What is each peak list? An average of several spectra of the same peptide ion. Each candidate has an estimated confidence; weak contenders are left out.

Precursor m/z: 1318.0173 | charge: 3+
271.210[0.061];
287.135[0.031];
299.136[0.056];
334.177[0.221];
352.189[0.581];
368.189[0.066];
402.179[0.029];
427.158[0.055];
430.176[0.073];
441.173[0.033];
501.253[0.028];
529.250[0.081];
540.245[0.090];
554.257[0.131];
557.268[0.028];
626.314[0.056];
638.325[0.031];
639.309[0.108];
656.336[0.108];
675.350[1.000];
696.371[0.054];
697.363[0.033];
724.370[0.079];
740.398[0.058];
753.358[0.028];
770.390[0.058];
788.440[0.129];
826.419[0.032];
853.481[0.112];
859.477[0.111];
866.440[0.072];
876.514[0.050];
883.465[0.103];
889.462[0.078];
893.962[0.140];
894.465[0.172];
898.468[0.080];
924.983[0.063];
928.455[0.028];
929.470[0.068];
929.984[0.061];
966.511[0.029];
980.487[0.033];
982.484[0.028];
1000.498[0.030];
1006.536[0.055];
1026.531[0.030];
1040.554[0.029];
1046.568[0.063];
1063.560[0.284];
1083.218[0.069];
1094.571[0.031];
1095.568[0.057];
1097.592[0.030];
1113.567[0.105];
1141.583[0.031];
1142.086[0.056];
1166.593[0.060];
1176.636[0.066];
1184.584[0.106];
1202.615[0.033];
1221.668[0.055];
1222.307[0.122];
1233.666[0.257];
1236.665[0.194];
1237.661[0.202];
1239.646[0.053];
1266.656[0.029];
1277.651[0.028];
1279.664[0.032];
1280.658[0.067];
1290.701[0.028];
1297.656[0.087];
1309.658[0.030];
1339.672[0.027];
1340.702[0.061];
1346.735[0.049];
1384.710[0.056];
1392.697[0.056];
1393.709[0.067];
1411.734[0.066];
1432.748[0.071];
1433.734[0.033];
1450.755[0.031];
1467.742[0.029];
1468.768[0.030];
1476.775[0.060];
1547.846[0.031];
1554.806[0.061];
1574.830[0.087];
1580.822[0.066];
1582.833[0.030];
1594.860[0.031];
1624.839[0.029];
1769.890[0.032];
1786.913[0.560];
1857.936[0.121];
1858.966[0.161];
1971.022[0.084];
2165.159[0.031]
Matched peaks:
mz,ion
299.136,internal-PSN
427.158,b6-NH3
430.176,internal-PSNM
529.250,internal-PSNMV
540.245,b7-NH3
557.268,b7
638.325,b8-H2O
639.309,b8-NH3
656.336,b8
675.350,y6
753.358,b9-NH3
770.390,b9
788.440,y7
859.477,y8
866.440,b10-NH3
883.465,b10
894.465,y18++
929.984,y19++
980.487,b11-H2O
1006.536,y9
1046.568,y10-NH3
1063.560,y10
1176.636,y11
1184.584,b13
1233.666,y12
1279.664,b14-H2O
1280.658,b14-NH3
1297.656,b14
1346.735,y13
1384.710,y28++
1392.697,b15-H2O
1393.709,b15-NH3
1450.755,b16-NH3
1467.742,b16
1468.768,y30-H2O++
1580.822,b17
1582.833,y32-H2O++
1769.890,y18-H2O
1858.966,y19
2165.159,b23
Sequences that fit:
* GNSGGALVNLN(deam)GELIGIN(deam)TAILAPDGGN(deam)IGIGFAIPSNMVK [0.80]
* GNSGGALVN(deam)LN(deam)GELIGIN(deam)TAILAPDGGNIGIGFAIPSNMVK [0.05]
Protein: Periplasmic serine endoprotease DegP (degP, P0C0V0)
Species: Escherichia coli

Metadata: Sample source (organism): Escherichia coli. Precursor fragmentation: HCD.